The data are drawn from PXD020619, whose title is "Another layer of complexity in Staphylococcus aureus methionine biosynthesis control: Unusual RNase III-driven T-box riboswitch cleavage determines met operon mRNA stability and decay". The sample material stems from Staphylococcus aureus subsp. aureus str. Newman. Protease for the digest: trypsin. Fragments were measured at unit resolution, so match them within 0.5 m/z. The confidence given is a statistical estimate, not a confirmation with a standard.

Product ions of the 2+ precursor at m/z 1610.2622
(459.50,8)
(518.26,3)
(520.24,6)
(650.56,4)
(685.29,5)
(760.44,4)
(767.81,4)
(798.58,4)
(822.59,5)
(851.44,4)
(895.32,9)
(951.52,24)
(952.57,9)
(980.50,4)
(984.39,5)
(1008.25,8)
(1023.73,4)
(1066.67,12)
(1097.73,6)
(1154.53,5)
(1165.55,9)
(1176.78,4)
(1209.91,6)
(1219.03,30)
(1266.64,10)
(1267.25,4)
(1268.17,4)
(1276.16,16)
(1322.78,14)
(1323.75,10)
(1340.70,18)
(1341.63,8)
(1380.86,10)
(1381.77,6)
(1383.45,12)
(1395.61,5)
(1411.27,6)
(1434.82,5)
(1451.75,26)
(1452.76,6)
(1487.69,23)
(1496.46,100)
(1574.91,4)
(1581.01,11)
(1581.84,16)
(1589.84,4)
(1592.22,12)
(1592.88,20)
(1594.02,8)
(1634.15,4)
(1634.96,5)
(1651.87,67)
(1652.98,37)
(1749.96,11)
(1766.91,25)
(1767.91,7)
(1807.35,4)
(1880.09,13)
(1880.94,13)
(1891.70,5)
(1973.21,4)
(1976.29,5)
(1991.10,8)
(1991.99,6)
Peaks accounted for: 822.59 y6, 951.52 y7, 1066.67 y8, 1165.55 y9, 1266.64 y10, 1380.86 y11, 1451.75 y12, 1581.01 y13, 1651.87 y14, 1766.91 y15, 1880.09 y16, 1219.03 y21^2+, 1276.16 y22^2+, 1383.45 y24^2+, 1496.46 y26^2+, 1340.70 b12, 1434.82 y12-NH3, 1634.96 y14-NH3, 1749.96 y15-NH3, 1991.10 y17-H2O, 1267.25 y22-H2O^2+, 895.32 b8-H2O, 1322.78 b12-H2O, 952.57 y7 iso1, 1341.63 b12 iso1, 1381.77 y11 iso1, 1452.76 y12 iso1, 1652.98 y14 iso1, 1767.91 y15 iso1, 1880.94 y16 iso1
Peptide candidates: {"EVPELTDEIANELDAEANTVDEYKENLR": 0.99}
PTMs: none
Molecular formula: C136H215N35O55
Calculated monoisotopic mass: 3218.5103 Da
Explained intensity: 70%
Bond coverage: 15 of 27
Source protein: Trigger factor (tig, A6QHK9)